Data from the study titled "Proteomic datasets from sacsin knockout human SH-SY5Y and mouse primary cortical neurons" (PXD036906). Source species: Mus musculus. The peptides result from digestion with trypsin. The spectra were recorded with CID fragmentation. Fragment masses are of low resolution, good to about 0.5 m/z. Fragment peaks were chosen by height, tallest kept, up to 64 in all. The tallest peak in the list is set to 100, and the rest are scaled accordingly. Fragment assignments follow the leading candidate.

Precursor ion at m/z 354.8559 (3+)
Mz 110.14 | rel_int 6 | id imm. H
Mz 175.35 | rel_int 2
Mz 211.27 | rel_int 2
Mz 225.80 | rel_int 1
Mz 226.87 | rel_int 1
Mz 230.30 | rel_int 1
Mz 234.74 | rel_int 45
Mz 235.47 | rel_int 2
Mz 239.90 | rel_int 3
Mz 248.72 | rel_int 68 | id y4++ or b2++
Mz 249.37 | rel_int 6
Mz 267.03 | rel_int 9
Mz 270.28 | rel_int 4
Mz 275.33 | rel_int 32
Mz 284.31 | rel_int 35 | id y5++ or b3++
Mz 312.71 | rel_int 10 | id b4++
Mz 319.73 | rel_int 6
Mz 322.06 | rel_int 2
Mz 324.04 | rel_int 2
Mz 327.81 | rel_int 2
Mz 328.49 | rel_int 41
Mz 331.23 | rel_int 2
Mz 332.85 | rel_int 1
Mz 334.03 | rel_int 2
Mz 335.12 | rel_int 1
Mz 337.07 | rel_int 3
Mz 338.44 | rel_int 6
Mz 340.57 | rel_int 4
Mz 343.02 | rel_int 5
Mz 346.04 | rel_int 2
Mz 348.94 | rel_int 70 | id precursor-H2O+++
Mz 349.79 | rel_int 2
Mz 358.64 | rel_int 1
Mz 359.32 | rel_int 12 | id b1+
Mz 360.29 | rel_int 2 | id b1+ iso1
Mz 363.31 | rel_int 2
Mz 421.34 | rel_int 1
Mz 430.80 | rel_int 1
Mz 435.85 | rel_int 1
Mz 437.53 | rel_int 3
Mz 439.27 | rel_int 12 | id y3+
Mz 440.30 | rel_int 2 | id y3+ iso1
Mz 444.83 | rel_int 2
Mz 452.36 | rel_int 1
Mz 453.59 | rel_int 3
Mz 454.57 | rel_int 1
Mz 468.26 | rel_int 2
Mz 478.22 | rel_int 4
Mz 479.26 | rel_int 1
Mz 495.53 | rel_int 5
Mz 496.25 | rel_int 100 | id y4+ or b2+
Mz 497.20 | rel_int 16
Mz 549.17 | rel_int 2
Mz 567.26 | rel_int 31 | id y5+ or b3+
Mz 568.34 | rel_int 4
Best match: [TMT6plex]-EHAGTYR
Probability: 0.99
Lower-ranked matches: -
Mods: a TMT 6/10/11-plex tag on the N-terminus
Elemental formula: C43[13C]4H72N13[15N]O14
Calculated monoisotopic mass: 1061.5457 Da
Error: +0.2 ppm
Measured neutral mass: 1061.546 Da
Order taken from the database: H2-G4, T5-R7